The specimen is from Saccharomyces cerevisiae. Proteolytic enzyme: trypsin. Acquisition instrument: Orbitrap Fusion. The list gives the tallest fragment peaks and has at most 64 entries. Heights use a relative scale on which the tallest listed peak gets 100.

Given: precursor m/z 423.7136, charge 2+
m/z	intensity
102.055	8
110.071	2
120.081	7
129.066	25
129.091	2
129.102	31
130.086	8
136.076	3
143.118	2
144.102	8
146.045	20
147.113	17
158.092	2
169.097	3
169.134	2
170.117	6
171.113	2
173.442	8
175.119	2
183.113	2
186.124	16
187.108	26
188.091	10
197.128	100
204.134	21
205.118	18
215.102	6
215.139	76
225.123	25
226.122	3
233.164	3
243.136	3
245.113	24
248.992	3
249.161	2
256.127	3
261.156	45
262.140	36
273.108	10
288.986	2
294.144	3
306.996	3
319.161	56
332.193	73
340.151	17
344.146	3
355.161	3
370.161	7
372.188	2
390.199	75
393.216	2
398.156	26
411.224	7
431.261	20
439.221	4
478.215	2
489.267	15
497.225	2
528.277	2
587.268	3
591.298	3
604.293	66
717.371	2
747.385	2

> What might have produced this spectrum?
EIDVT[Formyl]GGK (fairly confident, 90%)

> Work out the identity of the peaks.
102.055 is a1, 129.102 is y1-H2O, 130.086 is y1-NH3, 147.113 is y1, 186.124 is y2-H2O, 187.108 is y2-NH3, 204.134 is y2, 215.102 is DV internal, 215.139 is a2, 225.123 is b2-H2O, 243.136 is b2, 261.156 is y3, 340.151 is b3-H2O, 344.146 is DVT[Formyl] internal, 372.188 is y4-H2O, 390.199 is y4, 439.221 is b4-H2O, 489.267 is y5, 587.268 is y6-NH3, 604.293 is y6, 717.371 is y7

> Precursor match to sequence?
The calculated m/z is 423.7138, so the error is -0.5 ppm.